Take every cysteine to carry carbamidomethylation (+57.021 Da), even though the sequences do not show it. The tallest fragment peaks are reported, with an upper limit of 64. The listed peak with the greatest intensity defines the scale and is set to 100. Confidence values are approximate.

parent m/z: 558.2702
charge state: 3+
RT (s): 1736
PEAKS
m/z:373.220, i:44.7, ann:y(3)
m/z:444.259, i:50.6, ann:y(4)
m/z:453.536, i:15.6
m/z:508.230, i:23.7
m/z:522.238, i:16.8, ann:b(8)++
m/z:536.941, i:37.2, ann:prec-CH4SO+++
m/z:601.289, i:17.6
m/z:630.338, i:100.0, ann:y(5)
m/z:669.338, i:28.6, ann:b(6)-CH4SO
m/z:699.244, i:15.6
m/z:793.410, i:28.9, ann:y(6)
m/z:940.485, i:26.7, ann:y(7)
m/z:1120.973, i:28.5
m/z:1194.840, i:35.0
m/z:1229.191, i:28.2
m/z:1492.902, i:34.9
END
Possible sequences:
1) DGRM(+15.99)EKFYWAPTR (strong, 90%)
Modifications: oxidation on M4 | Chemical formula: C75H109N21O21S | Theoretical neutral mass: 1671.7828 Da | Matched intensity: 63% | Bonds covered: 5 of 12 | Order not shown by the fragments: D1-K6, P11-R13

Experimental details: The specimen is from Arabidopsis thaliana. The sample: strain: Col-0; time: 2.5 weeks growth; medium: soil, 16 hour photoperiod. The peptides result from digestion with trypsin. The mass spectrometer was Q Exactive.